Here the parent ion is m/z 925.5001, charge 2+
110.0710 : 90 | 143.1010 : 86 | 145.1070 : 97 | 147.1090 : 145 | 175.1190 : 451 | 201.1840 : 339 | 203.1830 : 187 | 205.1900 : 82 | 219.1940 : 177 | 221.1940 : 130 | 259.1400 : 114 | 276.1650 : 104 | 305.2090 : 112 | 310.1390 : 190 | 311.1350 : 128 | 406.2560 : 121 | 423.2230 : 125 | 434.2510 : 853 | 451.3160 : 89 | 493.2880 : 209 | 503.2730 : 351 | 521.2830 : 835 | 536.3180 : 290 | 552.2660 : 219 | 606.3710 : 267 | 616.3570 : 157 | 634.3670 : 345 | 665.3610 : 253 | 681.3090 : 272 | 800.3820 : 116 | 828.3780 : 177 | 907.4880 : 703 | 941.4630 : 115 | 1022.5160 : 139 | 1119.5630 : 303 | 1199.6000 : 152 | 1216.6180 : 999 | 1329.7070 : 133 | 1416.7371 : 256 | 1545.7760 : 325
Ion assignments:
mz,ion
175.12,y_1
276.17,y_2
536.32,y_4
665.36,y_5
907.49,y_7
1022.52,y_8
1119.56,y_9
1216.62,y_10
1329.71,y_11
1416.74,y_12
434.25,b_1
521.28,b_2
634.37,b_3
259.14,y_2-NH3
1199.60,y_10-NH3
503.27,b_2-H2O
616.36,b_3-H2O
406.26,a_1
493.29,a_2
606.37,a_3
310.14,int PPD
423.22,int LPPD
552.27,int PPDLE
681.31,int PPDLEE
Putative peptide: [+304.2054]-ESLPPDLEEFITR (99%)
Elemental formula: C76[13C]7H132N19[15N]O27; Precursor mass error: +4.3 ppm; Bonds covered: 10 of 12; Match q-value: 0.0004; Protein: Tryptophan synthase (PHATRDRAFT_41702, B7FQI2); Position in protein: 193-205; Order not fixed by the main ion series: L7-E8, F10-I11

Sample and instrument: Species sampled: Phaeodactylum tricornutum. Experimental condition: material: cells. The proteins underwent trypsin digestion. Note that the instrument was LTQ Orbitrap Velos.